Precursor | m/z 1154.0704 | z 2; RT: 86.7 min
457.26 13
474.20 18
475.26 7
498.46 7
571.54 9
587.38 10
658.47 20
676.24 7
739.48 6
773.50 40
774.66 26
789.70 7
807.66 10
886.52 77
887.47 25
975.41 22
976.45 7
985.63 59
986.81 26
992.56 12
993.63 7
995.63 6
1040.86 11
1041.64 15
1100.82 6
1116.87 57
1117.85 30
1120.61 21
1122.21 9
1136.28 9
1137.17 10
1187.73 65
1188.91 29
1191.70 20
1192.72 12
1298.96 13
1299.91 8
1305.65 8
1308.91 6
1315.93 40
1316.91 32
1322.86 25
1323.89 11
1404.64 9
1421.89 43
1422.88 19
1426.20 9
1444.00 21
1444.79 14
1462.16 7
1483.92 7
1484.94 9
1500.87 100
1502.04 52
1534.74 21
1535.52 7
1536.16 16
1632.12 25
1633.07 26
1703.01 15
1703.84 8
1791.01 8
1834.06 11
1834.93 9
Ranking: {"IIMC(+57.02)SAMGQQAMVIDAIQAGAK": "confident, 99%"}
Calculated monoisotopic mass: 2306.1255 Da; Precursor mass error: +0.3 ppm; Cleavages seen: 11 of 21; Protein: Two-component system chemotaxis response regulator CheY (HNR31_000752, A0A7V9Z4P0); Protein's organism: Thermaerobacillus caldiproteolyticus
Interpreted peaks: 457.26 = y5-NH3; 474.20 = y5; 475.26 = y5 isotope; 587.38 = y6 or b5-H2O; 658.47 = y7 or b6-H2O; 676.24 = b6; 773.50 = y8; 774.66 = y8 isotope; 789.70 = b7-H2O; 807.66 = b7 or y16-H2O 2+; 886.52 = y9; 887.47 = y9 isotope; 975.41 = b9-NH3 or y19 2+; 985.63 = y10; 986.81 = y10 isotope; 992.56 = b9; 993.63 = b9 isotope; 1116.87 = y11; 1117.85 = y11 isotope; 1120.61 = b10; 1187.73 = y12; 1188.91 = y12 isotope; 1191.70 = b11; 1192.72 = b11 isotope; 1305.65 = b12-NH3; 1315.93 = y13; 1316.91 = y13 isotope; 1322.86 = b12; 1323.89 = b12 isotope; 1404.64 = b13-NH3; 1421.89 = b13; 1422.88 = b13 isotope; 1444.00 = y14; 1483.92 = y15-NH3; 1500.87 = y15; 1502.04 = y15 isotope; 1534.74 = b14; 1632.12 = y16; 1633.07 = y16 isotope; 1703.01 = y17; 1834.06 = b17; 1834.93 = b17 isotope

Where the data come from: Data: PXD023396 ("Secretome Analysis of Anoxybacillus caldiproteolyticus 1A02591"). Sample organism: Thermaerobacillus caldiproteolyticus. Culture supernatant after 12 h at 55°C in casein medium; proteins precipitated with TCA/acetone, denatured in guanidine-HCl, reduced, alkylated, trypsin digested, ZipTip C18 desalted; LC-MS/MS on LTQ Orbitrap Elite. enzyme=trypsin. Setup: LTQ Orbitrap Elite, CID. Fragment tolerance: 0.5 m/z.